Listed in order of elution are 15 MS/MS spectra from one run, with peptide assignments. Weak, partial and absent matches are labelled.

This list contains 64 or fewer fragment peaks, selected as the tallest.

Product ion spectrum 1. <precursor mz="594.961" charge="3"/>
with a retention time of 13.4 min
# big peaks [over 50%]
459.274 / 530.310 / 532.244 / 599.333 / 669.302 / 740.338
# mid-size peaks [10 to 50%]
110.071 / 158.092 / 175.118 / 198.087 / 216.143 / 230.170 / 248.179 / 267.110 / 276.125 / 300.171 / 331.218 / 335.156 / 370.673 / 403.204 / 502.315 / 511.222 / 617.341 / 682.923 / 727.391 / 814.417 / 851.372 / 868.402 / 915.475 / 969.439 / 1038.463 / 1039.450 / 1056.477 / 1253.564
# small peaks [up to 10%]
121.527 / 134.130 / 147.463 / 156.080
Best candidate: (+229.16)-TQAS(-18.01)QSTQAHENNR, low, 45% / (+229.16)-TQASQS(-18.01)TQAHENNR, low, 40%
The fragments leave the site open.
Neutral mass: 1781.861 Da
Annotation (first sequence): imm(H) at 110.071; y1-NH3 at 158.092; y1 at 175.118; internal S(-18.01)Q at 198.087; cleaved tag at 230.170; internal HE at 267.110; b1 at 331.218; y5++ at 335.156; y6++ at 370.673; y3 at 403.204; b2 at 459.274; a3 at 502.315; b3 at 530.310; y4 at 532.244; b4 at 599.333; y5 at 669.302; b5 at 727.391; y6 at 740.338; b6 at 814.417; y7-NH3 at 851.372; y7 at 868.402; b7 at 915.475; y8 at 969.439; y9-H2O at 1038.463; y9-NH3 at 1039.450; y9 at 1056.477; y11 at 1253.564

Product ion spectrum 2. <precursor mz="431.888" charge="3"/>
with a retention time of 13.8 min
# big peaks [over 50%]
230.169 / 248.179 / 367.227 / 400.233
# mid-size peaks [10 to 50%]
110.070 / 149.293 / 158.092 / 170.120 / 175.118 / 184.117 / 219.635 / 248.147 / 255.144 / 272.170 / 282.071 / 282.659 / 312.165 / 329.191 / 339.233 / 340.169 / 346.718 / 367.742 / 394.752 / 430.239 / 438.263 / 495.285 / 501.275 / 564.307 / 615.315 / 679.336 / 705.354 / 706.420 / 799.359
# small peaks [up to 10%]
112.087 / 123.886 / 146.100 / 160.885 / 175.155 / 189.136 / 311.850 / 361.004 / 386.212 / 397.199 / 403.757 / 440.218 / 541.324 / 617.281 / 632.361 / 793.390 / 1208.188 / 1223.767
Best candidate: (+229.16)-HAGS(-18.01)DNATGPR, medium, 75% / (+229.16)-HAGSD(-18.01)NATGPR, very low, 15%
The fragments leave the site open.
Neutral mass: 1292.642 Da
Annotation (first sequence): imm(H) at 110.070; imm(R-NH3) at 112.087; y1-NH3 at 158.092; y1 at 175.118; b1++ at 184.117; b2++ at 219.635; cleaved tag at 230.169; b3++ at 248.147; y2-NH3 at 255.144; y2 at 272.170; b4++ at 282.659; y3-NH3 at 312.165; y3 at 329.191; a1 at 339.233; b5++ at 340.169; b1 at 367.227; b6++ at 397.199; y4 at 430.239; b2 at 438.263; b3 at 495.285; y5 at 501.275; b4 at 564.307; y6 at 615.315; b5 at 679.336; y8 at 799.359

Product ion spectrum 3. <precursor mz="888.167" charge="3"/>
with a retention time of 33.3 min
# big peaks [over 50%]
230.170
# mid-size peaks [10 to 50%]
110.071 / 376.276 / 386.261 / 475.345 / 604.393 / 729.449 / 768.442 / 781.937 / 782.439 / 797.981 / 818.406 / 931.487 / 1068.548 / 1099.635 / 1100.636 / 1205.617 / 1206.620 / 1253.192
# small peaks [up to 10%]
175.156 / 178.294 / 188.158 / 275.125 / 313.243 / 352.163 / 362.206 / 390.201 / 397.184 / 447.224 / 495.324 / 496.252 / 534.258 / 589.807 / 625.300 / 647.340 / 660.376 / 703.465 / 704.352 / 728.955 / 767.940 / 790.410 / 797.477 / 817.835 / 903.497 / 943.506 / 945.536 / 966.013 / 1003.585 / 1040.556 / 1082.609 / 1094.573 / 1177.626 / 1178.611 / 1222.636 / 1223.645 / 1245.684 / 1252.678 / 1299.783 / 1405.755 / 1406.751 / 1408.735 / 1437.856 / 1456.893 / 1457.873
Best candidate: (+229.16)-C(+57.02)GSLGNIHHK(+229.16)PGGGQVEVK(+229.16) via the M+1 peak, high, 99%
Modified residues: a TMT 6/10/11-plex tag on the N-terminus, carbamidomethylation on C1, a TMT 6/10/11-plex tag on K10 and a TMT 6/10/11-plex tag on K19
Neutral mass: 2661.479 Da (M+1 peak)
Order not fixed by the main ion series: P11-Q15
Annotation: imm(H) at 110.071; cleaved tag at 230.170; internal HH at 275.125; a1 at 362.206; y1 at 376.276; b1 at 390.201; internal PGGGQ at 397.184; b2 at 447.224; y2 at 475.345; internal HK(+229.16) at 495.324; internal PGGGQV at 496.252; b3 at 534.258; y3 at 604.393; b4 at 647.340; y4 at 703.465; b5 at 704.352; y10++ at 728.955; b10++ at 781.937; b10++ isotope at 782.439; a6 at 790.410; y11++ at 797.477; y11++ isotope at 797.981; b6 at 818.406; a7 at 903.497; b7 at 931.487; a8 at 1040.556; b8 at 1068.548; y9-NH3 at 1082.609; y9 at 1099.635; y9 isotope at 1100.636; b9 at 1205.617; b9 isotope at 1206.620; y10 at 1456.893

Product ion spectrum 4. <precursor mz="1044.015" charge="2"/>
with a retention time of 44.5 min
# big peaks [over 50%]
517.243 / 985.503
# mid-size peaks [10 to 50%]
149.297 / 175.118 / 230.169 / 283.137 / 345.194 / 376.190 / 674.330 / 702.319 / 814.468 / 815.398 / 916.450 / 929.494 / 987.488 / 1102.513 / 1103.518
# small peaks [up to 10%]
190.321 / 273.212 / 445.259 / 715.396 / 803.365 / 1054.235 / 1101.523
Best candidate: (+229.16)-DGDGQTLAN(+0.98)GLGPVGESNR, fairly high, 90%
Modified residues: a TMT 6/10/11-plex tag on the N-terminus and deamidation on N9
Neutral mass: 2086.015 Da
Order not fixed by the main ion series: G2-D3, G4-Q5, G10-L11, G12-E16, S17-N18
Annotation: y1 at 175.118; cleaved tag at 230.169; b1 at 345.194; y3 at 376.190; b3 at 517.243; a5 at 674.330; b5 at 702.319; b6 at 803.365; y8 at 815.398; b7 at 916.450; y10 at 985.503; b8 at 987.488; b9 at 1102.513; b9 isotope at 1103.518

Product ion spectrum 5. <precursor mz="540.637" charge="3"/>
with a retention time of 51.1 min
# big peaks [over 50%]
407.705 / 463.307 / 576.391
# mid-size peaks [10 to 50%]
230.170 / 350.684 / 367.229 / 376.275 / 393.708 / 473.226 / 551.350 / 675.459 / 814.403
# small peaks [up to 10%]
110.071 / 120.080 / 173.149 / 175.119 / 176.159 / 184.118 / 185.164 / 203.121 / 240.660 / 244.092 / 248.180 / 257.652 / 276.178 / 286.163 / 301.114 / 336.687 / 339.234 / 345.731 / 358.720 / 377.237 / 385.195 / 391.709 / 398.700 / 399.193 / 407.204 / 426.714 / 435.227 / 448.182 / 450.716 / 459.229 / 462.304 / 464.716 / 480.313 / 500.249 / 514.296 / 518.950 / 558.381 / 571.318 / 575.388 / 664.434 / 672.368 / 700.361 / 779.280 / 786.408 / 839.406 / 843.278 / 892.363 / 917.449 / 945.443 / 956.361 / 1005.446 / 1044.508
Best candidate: (+229.16)-HFGENMVISK(+229.16), high, 99%
Modified residues: a TMT 6/10/11-plex tag on the N-terminus and a TMT 6/10/11-plex tag on K10
Neutral mass: 1618.889 Da
Order not fixed by the main ion series: none
Annotation: imm(H) at 110.071; imm(F) at 120.080; b1++ at 184.118; cleaved tag at 230.170; internal EN at 244.092; b2++ at 257.652; b3++ at 286.163; internal GEN at 301.114; a1 at 339.234; b4++ at 350.684; b1 at 367.229; y1 at 376.275; b5-H2O++ at 398.700; b5-NH3++ at 399.193; b5++ at 407.705; internal FGEN at 448.182; y2 at 463.307; b6-NH3++ at 464.716; b6++ at 473.226; b2 at 514.296; y3-H2O at 558.381; b3 at 571.318; y3 at 576.391; a4 at 672.368; y4 at 675.459; b4 at 700.361; a5 at 786.408; b5 at 814.403; a6 at 917.449; b6 at 945.443; b7 at 1044.508

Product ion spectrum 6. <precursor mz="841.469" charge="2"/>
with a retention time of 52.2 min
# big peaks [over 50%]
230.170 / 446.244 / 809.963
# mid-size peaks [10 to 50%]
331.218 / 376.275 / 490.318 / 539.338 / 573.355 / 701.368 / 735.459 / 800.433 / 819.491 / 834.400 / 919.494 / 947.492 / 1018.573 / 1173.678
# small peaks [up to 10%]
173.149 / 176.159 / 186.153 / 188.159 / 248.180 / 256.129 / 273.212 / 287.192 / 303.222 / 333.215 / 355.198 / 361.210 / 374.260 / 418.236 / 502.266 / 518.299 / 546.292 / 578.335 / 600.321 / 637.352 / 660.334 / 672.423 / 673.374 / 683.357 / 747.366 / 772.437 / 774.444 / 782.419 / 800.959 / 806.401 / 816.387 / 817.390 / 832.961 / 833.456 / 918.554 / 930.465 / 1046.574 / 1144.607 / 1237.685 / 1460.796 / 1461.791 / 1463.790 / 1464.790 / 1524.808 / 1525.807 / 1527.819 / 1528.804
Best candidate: (+229.16)-MGQNSSIPVYK(+229.16), high, 99%
Modified residues: a TMT 6/10/11-plex tag on the N-terminus and a TMT 6/10/11-plex tag on K11
Neutral mass: 1680.923 Da
Peptide ends: one end was not made by the enzyme
Order not fixed by the main ion series: P8-V9
Annotation: cleaved tag at 230.170; a1 at 333.215; b1 at 361.210; y1 at 376.275; b2 at 418.236; a3 at 518.299; y2 at 539.338; b3 at 546.292; b4 at 660.334; y4 at 735.459; b5 at 747.366; a6 at 806.401; b6-H2O at 816.387; precursor-NH3++ at 832.961; precursor-NH3++ isotope at 833.456; b6 at 834.400; y6-NH3 at 918.554; b7-NH3 at 930.465; b7 at 947.492

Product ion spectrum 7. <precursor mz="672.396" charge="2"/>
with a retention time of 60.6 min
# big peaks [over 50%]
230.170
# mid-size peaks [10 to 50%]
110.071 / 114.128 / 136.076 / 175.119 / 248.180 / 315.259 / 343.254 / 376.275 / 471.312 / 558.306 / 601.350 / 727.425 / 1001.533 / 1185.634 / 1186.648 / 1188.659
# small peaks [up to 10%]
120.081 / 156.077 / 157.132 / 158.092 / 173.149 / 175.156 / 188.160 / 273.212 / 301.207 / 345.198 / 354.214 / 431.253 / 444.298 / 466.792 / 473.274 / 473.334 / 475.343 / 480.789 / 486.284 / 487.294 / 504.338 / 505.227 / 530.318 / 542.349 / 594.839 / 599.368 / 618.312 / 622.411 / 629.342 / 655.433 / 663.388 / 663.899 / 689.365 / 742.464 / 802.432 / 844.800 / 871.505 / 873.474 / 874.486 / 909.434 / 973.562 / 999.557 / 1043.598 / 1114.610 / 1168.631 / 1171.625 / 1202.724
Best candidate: (+229.16)-LQALSEQLGR, high, 99%
Modified residues: a TMT 6/10/11-plex tag on the N-terminus
Neutral mass: 1342.777 Da
Peptide ends: one end was not made by the enzyme
Order not fixed by the main ion series: L8-G9
Annotation: y1-NH3 at 158.092; y1 at 175.119; cleaved tag at 230.170; a1 at 315.259; b1 at 343.254; b2 at 471.312; b3 at 542.349; b4 at 655.433; precursor-H2O++ at 663.388; b5 at 742.464; y7 at 802.432; b6 at 871.505; y8 at 873.474; b7 at 999.557; y9 at 1001.533

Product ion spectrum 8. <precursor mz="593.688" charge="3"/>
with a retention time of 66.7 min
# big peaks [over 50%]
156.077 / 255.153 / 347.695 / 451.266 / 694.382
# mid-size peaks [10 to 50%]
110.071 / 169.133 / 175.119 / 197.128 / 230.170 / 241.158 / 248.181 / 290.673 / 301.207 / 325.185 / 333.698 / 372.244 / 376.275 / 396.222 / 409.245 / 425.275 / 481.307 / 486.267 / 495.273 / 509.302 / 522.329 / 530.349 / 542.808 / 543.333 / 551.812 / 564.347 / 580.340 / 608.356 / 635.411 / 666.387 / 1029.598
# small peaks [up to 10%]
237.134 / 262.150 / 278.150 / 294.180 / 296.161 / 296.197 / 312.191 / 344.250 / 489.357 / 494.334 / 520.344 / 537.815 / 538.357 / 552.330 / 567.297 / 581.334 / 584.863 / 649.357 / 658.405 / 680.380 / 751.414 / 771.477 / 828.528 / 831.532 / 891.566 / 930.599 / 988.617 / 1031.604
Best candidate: (+229.16)-AAHANPPTLLLPVVH, high, 99%
Modified residues: a TMT 6/10/11-plex tag on the N-terminus
Neutral mass: 1778.042 Da
Peptide ends: one end was not made by the enzyme
Order not fixed by the main ion series: P12-V14
Annotation: imm(H) at 110.071; y1 at 156.077; internal PV-CO at 169.133; internal PV at 197.128; cleaved tag at 230.170; y2-H2O at 237.134; b3++ at 255.153; internal PPT-H2O at 278.150; b4++ at 290.673; internal PTL-H2O at 294.180; internal PPT at 296.161; internal PVV at 296.197; b1 at 301.207; internal PTL at 312.191; a2 at 344.250; b5++ at 347.695; b2 at 372.244; b6++ at 396.222; internal PPTL at 409.245; internal PTLL at 425.275; y4 at 451.266; a3 at 481.307; b8-H2O++ at 486.267; b8++ at 495.273; b3 at 509.302; internal PPTLL at 522.329; internal PTLLL at 538.357; b9-H2O++ at 542.808; b9++ at 551.812; y5 at 564.347; b4 at 580.340; b10++ at 608.356; internal PPTLLL at 635.411; a5 at 666.387; b5 at 694.382; y8 at 891.566; y9 at 988.617

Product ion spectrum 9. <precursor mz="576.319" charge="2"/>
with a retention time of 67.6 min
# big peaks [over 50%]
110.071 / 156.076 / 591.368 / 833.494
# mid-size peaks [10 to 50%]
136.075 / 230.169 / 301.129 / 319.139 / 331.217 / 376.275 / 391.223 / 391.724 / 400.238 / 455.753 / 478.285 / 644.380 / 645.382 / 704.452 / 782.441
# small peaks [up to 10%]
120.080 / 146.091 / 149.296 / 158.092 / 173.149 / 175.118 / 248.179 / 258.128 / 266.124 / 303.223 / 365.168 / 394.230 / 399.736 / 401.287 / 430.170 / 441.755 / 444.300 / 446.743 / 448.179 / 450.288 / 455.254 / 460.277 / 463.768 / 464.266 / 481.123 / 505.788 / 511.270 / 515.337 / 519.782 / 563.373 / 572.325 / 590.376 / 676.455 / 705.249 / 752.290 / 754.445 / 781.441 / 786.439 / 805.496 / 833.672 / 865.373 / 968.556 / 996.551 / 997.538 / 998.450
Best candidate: (+229.16)-TFLLEYH, high, 98%
Modified residues: a TMT 6/10/11-plex tag on the N-terminus
Neutral mass: 1150.623 Da
Peptide ends: one end was not made by the enzyme
Order not fixed by the main ion series: none
Annotation: imm(H) at 110.071; imm(F) at 120.080; imm(Y) at 136.075; y1 at 156.076; cleaved tag at 230.169; y2-H2O at 301.129; a1 at 303.223; y2 at 319.139; b1 at 331.217; y3-H2O at 430.170; y3 at 448.179; a2 at 450.288; b2-H2O at 460.277; b2 at 478.285; a3 at 563.373; b3 at 591.368; a4 at 676.455; b4 at 704.452; a5 at 805.496; b5 at 833.494; a6 at 968.556; b6 at 996.551

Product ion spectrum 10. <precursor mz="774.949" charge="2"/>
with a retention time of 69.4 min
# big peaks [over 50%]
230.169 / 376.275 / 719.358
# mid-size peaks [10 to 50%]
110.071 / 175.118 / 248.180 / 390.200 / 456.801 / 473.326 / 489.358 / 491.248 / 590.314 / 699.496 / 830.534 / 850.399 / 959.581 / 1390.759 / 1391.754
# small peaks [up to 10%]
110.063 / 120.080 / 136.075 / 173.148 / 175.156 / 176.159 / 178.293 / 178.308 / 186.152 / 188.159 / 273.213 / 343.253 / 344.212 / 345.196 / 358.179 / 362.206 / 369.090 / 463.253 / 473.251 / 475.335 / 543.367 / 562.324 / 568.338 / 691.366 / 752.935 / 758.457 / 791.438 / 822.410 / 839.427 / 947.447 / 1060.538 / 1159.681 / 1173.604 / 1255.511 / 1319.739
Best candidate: (+229.16)-C(+57.02)TVEMPILK(+229.16), high, 99%
Modified residues: a TMT 6/10/11-plex tag on the N-terminus, carbamidomethylation on C1 and a TMT 6/10/11-plex tag on K9
Neutral mass: 1547.883 Da
Peptide ends: one end was not made by the enzyme
Order not fixed by the main ion series: none
Annotation: cleaved tag at 230.169; a1 at 362.206; y1 at 376.275; b1 at 390.200; a2 at 463.253; y2 at 489.358; b2 at 491.248; a3 at 562.324; b3 at 590.314; a4 at 691.366; y4 at 699.496; b4 at 719.358; y5 at 830.534; b5 at 850.399; b6 at 947.447; y6 at 959.581; b7 at 1060.538; y8 at 1159.681; b8 at 1173.604

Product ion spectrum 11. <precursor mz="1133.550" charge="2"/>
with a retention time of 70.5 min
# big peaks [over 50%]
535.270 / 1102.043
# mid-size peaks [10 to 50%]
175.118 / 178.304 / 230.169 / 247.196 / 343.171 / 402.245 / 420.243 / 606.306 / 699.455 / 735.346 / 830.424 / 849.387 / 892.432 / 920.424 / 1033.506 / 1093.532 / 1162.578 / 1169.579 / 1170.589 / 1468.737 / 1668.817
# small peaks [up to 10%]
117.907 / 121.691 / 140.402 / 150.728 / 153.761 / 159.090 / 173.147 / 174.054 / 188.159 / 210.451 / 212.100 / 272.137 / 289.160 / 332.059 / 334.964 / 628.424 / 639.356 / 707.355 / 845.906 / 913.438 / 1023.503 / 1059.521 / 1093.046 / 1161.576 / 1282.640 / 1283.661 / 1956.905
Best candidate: (+229.16)-W(+3.99)DAENAIQQM(+15.99)GGQWLGGR, fairly high, 90%
Modified residues: a TMT 6/10/11-plex tag on the N-terminus, oxidation to kynurenine on W1 and oxidation on M10
Neutral mass: 2265.085 Da
Order not fixed by the main ion series: Q9-M10, G11-W14
Annotation: imm(W) at 159.090; y1 at 175.118; cleaved tag at 230.169; y3-NH3 at 272.137; y3 at 289.160; y4 at 402.245; b1 at 420.243; b2 at 535.270; b3 at 606.306; a4 at 707.355; b4 at 735.346; y8 at 830.424; b5 at 849.387; a6 at 892.432; b6 at 920.424; b7 at 1033.506; b8 at 1161.576; y11-CH4SO at 1169.579; y11-CH4SO isotope at 1170.589

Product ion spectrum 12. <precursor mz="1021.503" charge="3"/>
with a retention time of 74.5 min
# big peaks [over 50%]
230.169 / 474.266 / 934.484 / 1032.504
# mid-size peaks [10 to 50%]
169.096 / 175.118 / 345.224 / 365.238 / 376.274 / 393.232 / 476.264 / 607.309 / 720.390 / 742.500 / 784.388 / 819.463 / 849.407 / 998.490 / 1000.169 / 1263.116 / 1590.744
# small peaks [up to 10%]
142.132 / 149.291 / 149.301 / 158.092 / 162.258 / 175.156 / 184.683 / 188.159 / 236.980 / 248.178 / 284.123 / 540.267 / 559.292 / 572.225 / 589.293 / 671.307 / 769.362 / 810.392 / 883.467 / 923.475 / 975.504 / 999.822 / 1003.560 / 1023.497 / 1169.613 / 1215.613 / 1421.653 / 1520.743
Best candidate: (+229.16)-YM(+15.99)MIVDPAISSAGPAGSYRPYDEGLR via the M+1 peak, fairly high, 85% / (+229.16)-YMM(+15.99)IVDPAISSAGPAGSYRPYDEGLR via the M+1 peak, very low, 5%
The fragments leave the site open.
Modified residues: a TMT 6/10/11-plex tag on the N-terminus and oxidation on M2
Neutral mass: 3061.487 Da (M+1 peak)
Order not fixed by the main ion series: P7-A12, G13-R19, P20-Y21, G24-L25
Annotation (first sequence): y1-NH3 at 158.092; internal PA at 169.096; y1 at 175.118; cleaved tag at 230.169; internal DPA at 284.123; y3 at 345.224; a1 at 365.238; b1 at 393.232; y4 at 474.266; b2 at 540.267; y5 at 589.293; b3-CH4SO at 607.309; b3 at 671.307; b4-CH4SO at 720.390; y14++ at 769.362; b4 at 784.388; b5-CH4SO at 819.463; y7 at 849.407; b5 at 883.467; b6-CH4SO at 934.484; b6 at 998.490; y20-H2O++ at 1023.497; y20++ at 1032.504; y15-H2O at 1590.744

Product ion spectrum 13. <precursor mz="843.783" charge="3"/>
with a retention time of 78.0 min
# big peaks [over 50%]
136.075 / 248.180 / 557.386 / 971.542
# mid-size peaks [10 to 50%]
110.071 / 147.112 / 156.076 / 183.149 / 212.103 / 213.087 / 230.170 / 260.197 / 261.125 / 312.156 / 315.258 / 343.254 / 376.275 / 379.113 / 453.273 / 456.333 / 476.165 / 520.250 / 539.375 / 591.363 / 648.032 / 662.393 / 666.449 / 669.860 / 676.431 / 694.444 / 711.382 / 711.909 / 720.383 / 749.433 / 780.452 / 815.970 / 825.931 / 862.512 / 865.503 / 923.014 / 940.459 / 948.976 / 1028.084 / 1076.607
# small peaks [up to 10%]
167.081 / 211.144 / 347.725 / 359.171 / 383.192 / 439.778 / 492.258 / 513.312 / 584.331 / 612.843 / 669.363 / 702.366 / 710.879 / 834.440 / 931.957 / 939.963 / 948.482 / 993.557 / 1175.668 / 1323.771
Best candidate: (+229.16)-IITHQAAMAYNM(+15.99)NLLQTHGR via the M+1 peak, very low, 15% / (+229.16)-IITHQAAM(+15.99)AYNMNLLQTHGR via the M+1 peak, very low, 10%
The fragments leave the site open.
Neutral mass: 2528.327 Da (M+1 peak)
Annotation (first sequence): imm(H) at 110.071; imm(Y) at 136.075; cleaved tag at 230.170; a1 at 315.258; b1 at 343.254; b4++ at 347.725; b2 at 456.333; b3-H2O at 539.375; b3 at 557.386; a4 at 666.449; b4-H2O at 676.431; b4 at 694.444; y6 at 711.382

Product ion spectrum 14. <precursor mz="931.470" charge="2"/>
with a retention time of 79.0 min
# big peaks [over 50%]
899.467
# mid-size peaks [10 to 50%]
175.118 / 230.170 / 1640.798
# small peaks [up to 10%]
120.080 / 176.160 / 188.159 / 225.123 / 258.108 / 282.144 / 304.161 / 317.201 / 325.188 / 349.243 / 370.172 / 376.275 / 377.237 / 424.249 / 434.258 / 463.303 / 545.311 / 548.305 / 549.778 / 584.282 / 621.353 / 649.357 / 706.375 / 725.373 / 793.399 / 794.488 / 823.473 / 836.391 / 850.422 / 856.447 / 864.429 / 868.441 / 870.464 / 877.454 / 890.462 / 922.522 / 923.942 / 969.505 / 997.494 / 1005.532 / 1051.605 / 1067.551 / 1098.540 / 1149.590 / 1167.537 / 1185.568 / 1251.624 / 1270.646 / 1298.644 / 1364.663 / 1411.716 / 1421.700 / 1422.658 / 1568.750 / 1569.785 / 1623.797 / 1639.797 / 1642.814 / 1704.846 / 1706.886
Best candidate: (+229.16)-FGGGTGSGFTSLLM(+15.99)ER, high, 99%
Modified residues: a TMT 6/10/11-plex tag on the N-terminus and oxidation on M14
Neutral mass: 1860.925 Da
Peptide ends: one end was not made by the enzyme
Order not fixed by the main ion series: none
Annotation: imm(F) at 120.080; y1 at 175.118; cleaved tag at 230.170; y2 at 304.161; a1 at 349.243; b1 at 377.237; b2 at 434.258; b4 at 548.305; a5 at 621.353; b5 at 649.357; b6 at 706.375; b7 at 793.399; b8 at 850.422; precursor-CH4SO++ at 899.467; b9 at 997.494; y9-CH4SO at 1005.532; b10 at 1098.540; y11-CH4SO at 1149.590; b11 at 1185.568; b12 at 1298.644; b13 at 1411.716; y15-CH4SO at 1421.700

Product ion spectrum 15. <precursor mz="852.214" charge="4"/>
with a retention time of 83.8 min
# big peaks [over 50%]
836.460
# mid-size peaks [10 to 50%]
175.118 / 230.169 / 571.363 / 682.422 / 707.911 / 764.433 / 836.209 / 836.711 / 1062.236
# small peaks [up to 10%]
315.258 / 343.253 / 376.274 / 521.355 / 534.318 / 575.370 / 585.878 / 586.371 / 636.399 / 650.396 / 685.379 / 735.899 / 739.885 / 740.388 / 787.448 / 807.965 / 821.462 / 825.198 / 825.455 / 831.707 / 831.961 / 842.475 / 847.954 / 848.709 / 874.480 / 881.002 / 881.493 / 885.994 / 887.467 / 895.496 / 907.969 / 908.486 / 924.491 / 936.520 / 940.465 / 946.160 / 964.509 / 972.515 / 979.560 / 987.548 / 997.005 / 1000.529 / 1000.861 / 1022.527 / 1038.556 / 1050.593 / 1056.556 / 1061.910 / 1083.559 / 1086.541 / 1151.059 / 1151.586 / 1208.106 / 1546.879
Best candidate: (+229.16)-IIDK(+229.16)LEEDISSSM(+15.99)TNSTAASRPPVTLR, fairly high, 90%
Modified residues: a TMT 6/10/11-plex tag on the N-terminus, a TMT 6/10/11-plex tag on K4 and oxidation on M13
Neutral mass: 3404.827 Da
Peptide ends: one end was not made by the enzyme
Order not fixed by the main ion series: I2-D3, K4-L5, I9-S10, S11-M13, N15-T17, A18-R21, P22-L26
Annotation: y1 at 175.118; cleaved tag at 230.169; a1 at 315.258; b1 at 343.253; b5++ at 521.355; y10++ at 534.318; b3 at 571.363; b6++ at 585.878; internal IDK(+229.16) at 586.371; b7++ at 650.396; y6 at 682.422; y13++ at 685.379; b8++ at 707.911; y14++ at 735.899; b10++ at 807.965; precursor-CH4SO++++ at 836.209; precursor-CH4SO++++ isotope at 836.460; precursor-CH4SO++++ 2nd isotope at 836.711; b11-H2O++ at 842.475; precursor-NH3++++ at 847.954; b12-H2O++ at 885.994; y9-NH3 at 979.560; y10-NH3 at 1050.593

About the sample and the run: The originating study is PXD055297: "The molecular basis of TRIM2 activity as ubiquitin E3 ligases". The study's record names Homo sapiens and Mus musculus. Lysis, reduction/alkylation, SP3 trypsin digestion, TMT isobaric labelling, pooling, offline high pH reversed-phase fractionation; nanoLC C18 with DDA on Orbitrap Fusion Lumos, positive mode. The digesting enzyme was trypsin. Fragmentation method: HCD.